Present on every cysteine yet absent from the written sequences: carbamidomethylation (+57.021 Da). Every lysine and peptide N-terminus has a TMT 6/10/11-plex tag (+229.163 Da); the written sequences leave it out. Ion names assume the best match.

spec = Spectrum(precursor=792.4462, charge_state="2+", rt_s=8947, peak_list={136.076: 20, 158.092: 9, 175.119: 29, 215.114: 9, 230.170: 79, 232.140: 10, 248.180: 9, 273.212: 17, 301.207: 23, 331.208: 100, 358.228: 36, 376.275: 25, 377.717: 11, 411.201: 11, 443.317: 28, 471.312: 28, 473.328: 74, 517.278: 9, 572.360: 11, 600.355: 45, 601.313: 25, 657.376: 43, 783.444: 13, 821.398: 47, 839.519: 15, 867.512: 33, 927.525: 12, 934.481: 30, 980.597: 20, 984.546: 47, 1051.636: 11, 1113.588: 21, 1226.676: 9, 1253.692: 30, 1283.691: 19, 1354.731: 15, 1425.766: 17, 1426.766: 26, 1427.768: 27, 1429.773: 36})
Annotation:
175.119 → y1 +R
232.140 → y2 +G
331.208 → y3 +V
927.525 → y9
984.546 → y10 +G
1113.588 → y11 +E
1226.676 → y12 +I
1283.691 → y13 +G
301.207 → b1 +A
358.228 → b2 +G
471.312 → b3 +I
600.355 → b4 +E
657.376 → b5 +G
867.512 → b7 +PL
980.597 → b8 +L
1051.636 → b9 +A
1253.692 → b11 +SD
158.092 → y1-NH3
215.114 → y2-NH3
273.212 → a1
443.317 → a3
572.360 → a4
839.519 → a7
783.444 → precursor-H2O++
230.170 → cleaved tag
Proposed peptide: AGIEGPLLASDVGR 90%
PTMs: only the fixed ones; Calculated mass: 1582.8882 Da; Precursor error: -6.5 ppm; Matched intensity: 65%; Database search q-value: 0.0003; Protein match: Protein SON (SON, P18583); Location: 1750-1763; Species: Homo sapiens; Stretches of unproven order: P6-L7, S10-D11

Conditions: The biological material was derived from Homo sapiens. Sample conditions: material: lung tissue; clinical group: never-smoker lung adenocarcinoma without EGFR or ALK alteration; extract: tryptic peptides, high-pH reversed-phase fraction, global proteome; fraction: 14. Proteins were subjected to digestion with trypsin. Mass spectrometer: Q Exactive. Fragmentation method: HCD.